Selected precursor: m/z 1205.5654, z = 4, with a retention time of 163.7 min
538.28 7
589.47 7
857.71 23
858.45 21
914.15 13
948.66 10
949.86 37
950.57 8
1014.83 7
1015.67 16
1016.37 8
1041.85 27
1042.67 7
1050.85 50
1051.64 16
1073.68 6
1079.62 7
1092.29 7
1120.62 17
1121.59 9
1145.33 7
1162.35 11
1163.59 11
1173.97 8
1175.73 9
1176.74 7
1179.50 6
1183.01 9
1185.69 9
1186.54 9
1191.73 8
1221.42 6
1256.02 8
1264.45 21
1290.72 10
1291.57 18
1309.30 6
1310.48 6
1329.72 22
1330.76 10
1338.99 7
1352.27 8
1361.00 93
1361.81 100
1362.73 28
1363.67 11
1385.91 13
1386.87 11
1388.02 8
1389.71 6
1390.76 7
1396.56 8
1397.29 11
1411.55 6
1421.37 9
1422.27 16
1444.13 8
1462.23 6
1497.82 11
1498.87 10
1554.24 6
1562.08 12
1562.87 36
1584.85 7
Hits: not identified

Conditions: Sample from Homo sapiens. The sample: fraction: 18. Cleaved with trypsin. Acquisition: CID on Orbitrap Fusion Lumos. Low-resolution MS/MS; allow 0.5 m/z on fragment masses.